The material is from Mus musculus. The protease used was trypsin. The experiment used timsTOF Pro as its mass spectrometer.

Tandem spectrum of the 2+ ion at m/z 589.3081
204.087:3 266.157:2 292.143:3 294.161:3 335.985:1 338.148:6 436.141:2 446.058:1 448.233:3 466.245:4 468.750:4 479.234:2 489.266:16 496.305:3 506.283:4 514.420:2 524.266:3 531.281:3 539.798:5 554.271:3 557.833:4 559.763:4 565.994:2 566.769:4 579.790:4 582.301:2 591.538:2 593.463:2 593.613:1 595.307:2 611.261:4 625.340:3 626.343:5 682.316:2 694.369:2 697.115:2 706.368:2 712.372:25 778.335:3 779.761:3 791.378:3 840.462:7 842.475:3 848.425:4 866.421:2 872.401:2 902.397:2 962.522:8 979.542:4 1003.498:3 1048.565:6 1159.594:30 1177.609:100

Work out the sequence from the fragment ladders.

Charge 2+ and m/z 589.3081 put the neutral mass of the precursor at 1176.602 Da.

Take water plus a proton (19.018) as the start and read the y series from the C-terminus:
y? 496.305: +477.287 = a gap, not read here
y? 625.340: +129.035 = E
y? 712.372: +87.032 = S
y? 840.462: +128.090 = K
y? 1048.565: +208.103 = a gap that fits A + H (order open)
From the final y ion to the whole peptide (MH+): 129.04 = E

Series: b; read from: N-terminus; start: a proton (1.007):
b? 338.148: +337.141 = a gap, not read here
b? 466.245: +128.097 = K
b? 682.316: +216.071 = a gap that fits D + T, or E + S (order open)
b? 866.421: +184.105 = a gap that fits A + L/I (order open)
b? 1003.498: +137.077 = H
The whole peptide (MH+ - H2O) lies 156.10 above the last b ion, matching R

Together the steps give E<208.103>KSE<184.105>HR, with each open stretch written as its mass.

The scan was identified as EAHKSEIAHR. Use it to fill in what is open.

AH weighs 208.096, for the gap of 208.103.
IA weighs 184.121, for the gap of 184.105.
Peptide mass: 1176.600 Da (calculated).

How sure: very high, 99%
What each peak is: 1177.609 [precursor]; 712.372 [y(6)]; 489.266 [y(8)++]; 840.462 [y(7)]; 1048.565 [y(9)]; 338.148 [b(3)]; 466.245 [b(4)]; 848.425 [b(8)-H2O]; 1003.498 [b(9)]; 625.340 [y(5)]; 496.305 [y(4)]; 448.233 [b(4)-H2O]; 682.316 [b(6)]; 866.421 [b(8)]; 694.369 [y(6)-H2O]